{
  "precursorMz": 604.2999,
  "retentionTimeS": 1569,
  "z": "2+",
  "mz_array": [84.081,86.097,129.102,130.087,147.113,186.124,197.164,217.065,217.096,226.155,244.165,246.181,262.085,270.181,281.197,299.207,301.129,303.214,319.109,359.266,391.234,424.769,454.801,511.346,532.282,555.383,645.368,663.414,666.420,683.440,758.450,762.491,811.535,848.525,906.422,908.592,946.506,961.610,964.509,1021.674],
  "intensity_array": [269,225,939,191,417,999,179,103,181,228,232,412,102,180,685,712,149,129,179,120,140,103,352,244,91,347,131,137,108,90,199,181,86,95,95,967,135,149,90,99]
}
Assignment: M[Oxidation]NGMLLNDRK
Conf.: almost certain
Elemental formula: C48H86N16O16S2
Cleavages seen: 7 of 9
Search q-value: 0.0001
Precursor neutral mass: 1206.585 Da
Order not shown by the fragments: M1-N2, N7-D8
Fragment annotation:
  84.081 K-NH3 immonium
  86.097 L/I immonium
  129.102 y1-H2O+
  130.087 y1-NH3+
  147.113 y1+
  262.085 b2+
  303.214 y2+
  319.109 b3+
  532.282 y4+
  645.368 y5+
  758.450 y6+
  946.506 y8+
Probably co-isolated: GKLPKQPVIVK/2 at m/z 603.90, with b2+ 186.124, y2+ 246.181, b3+ 299.207, y3+ 359.266, y5+ 555.383, y6+ 683.440, y7+ 811.535, y8+ 908.592, y9+ 1021.674

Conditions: Source species: Mus musculus. Conditions of this sample: strain: NRAS-mutated mouse melanoma cells; material: cultured melanoma cells; medium: HAM F-12 with 10% fetal bovine serum; extract: anti-ARAF immunoprecipitation, on-bead tryptic digest. Enzymatic digestion was performed using trypsin. Spectra from Q Exactive HF-X, fragmentation method HCD.